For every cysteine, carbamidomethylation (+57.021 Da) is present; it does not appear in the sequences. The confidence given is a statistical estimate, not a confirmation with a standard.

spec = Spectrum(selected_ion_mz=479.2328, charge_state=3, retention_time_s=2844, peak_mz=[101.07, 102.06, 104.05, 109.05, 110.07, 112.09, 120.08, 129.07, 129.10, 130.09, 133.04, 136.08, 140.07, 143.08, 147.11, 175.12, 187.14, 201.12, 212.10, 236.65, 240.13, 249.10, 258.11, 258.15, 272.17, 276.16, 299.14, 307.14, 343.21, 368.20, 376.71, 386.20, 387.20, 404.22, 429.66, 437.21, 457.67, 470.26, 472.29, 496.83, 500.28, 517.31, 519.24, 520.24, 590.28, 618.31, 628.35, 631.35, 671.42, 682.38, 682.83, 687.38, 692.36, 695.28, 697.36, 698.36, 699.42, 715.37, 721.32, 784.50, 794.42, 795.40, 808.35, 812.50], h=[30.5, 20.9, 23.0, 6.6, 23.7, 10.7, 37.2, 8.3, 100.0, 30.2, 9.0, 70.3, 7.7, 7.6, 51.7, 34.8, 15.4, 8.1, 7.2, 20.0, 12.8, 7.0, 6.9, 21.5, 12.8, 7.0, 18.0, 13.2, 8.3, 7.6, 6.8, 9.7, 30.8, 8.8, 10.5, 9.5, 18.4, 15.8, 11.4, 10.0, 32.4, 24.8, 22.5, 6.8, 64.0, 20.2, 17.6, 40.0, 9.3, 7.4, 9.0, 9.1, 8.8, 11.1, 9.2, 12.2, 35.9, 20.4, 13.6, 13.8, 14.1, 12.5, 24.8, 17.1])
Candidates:
* TRELQSMADQEK (prob. 99%)
Elemental formula: C57H98N18O23S | Mass error: -0.5 ppm | Explained intensity: 47% | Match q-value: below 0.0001 | Observed mass: 1434.677 Da | Order taken from the database: T1-E3
Matched peaks: 101.07 [immonium Q], 102.06 [immonium E], 104.05 [immonium M], 112.09 [immonium R-NH3], 129.10 [y1-H2O], 130.09 [y1-NH3], 147.11 [y1], 258.15 [y2-H2O], 276.16 [y2], 386.20 [y3-H2O], 387.20 [b3], 404.22 [y3], 472.29 [a4], 500.28 [b4], 519.24 [y4], 590.28 [y5], 628.35 [b5], 687.38 [a6], 697.36 [b6-H2O], 698.36 [b6-NH3], 715.37 [b6], 721.32 [y6], 808.35 [y7]

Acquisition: The study's record names Homo sapiens and Mus musculus. The peptides result from digestion with trypsin. Spectrometer: Q Exactive.